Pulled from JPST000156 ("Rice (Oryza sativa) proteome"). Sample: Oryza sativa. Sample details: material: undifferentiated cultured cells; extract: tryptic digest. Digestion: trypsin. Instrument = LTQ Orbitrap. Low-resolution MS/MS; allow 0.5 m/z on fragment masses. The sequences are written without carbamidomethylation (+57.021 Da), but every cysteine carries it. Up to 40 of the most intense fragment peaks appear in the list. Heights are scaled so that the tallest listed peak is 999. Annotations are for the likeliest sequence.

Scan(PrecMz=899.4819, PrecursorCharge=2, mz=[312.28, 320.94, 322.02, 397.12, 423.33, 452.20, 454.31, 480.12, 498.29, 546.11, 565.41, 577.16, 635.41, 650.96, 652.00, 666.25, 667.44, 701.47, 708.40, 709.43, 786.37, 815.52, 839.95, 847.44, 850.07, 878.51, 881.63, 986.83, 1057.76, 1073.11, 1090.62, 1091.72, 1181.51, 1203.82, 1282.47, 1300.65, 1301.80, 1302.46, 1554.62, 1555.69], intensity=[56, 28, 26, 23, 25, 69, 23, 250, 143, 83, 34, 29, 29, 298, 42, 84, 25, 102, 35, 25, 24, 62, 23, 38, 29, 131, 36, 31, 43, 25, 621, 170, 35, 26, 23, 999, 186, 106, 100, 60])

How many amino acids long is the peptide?
A total of 17 residues.

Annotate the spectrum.
452.20 y4, 565.41 y5 +I, 666.25 y6 +T, 878.51 y8 +LV, 1090.62 y10 +PD, 546.11 y10++, 1203.82 y11 +L, 1300.65 y12 +P, 650.96 y12++, 701.47 y13++ +T, 815.52 y15++ +PM, 397.12 b4, 498.29 b5 +T, 708.40 b7 +PL, 1554.62 b15, 480.12 b5-H2O, 577.16 b6-H2O, 667.44 y6 iso1, 1091.72 y10 iso1, 1301.80 y12 iso1, 1555.69 b15 iso1

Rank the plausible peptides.
  [Gln->pyro-Glu]-QGPMTPLPDLVTIHAPK (confidence 99%)

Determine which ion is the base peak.
m/z 1300.65 is assigned as y12, that is, the last 12 residues (PLPDLVTIHAPK), charge 1+.

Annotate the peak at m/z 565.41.
Peak m/z 565.41 -> y5: the last 5 residues (IHAPK), charge 1+.

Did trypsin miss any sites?
None.

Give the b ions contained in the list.
b4, b5, b7 and b15.